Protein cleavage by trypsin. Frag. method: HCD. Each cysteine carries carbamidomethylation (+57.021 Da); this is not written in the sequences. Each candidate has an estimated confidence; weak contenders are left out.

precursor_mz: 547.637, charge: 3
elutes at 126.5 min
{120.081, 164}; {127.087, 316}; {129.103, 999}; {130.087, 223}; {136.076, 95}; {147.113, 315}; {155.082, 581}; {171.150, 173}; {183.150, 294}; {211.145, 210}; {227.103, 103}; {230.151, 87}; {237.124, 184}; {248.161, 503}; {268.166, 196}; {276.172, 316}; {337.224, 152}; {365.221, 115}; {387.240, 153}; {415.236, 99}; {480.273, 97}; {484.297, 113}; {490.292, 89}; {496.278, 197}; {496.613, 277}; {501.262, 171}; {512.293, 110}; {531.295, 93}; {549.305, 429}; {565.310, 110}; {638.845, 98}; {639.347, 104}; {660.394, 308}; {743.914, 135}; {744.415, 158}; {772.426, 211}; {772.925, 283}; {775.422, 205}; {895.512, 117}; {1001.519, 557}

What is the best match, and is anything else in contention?
PGPLFKPEN(deam)GLLETK
Certainty: 99%
Close rivals: none found

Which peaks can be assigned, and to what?
F immonium 120.081, a2+ 127.087, y1-H2O+ 129.103, y1-NH3+ 130.087, y1+ 147.113, b2+ 155.082, internal PL-CO 183.150, internal PL 211.145, internal PE 227.103, y2-H2O+ 230.151, y2+ 248.161, internal GPL 268.166, internal FK 276.172, a4+ 337.224, b4+ 365.221, internal GPLF 415.236, a5+ 484.297, y4+ 490.292, y13+++ 496.278, y13+++ 13C 496.613, y9++ 501.262, b5+ 512.293, y10++ 565.310, y11++ 638.845, y11++ 13C 639.347, y6+ 660.394, y13++ 743.914, y13++ 13C 744.415, y14++ 772.426, y14++ 13C 772.925, y7+ 775.422, y9+ 1001.519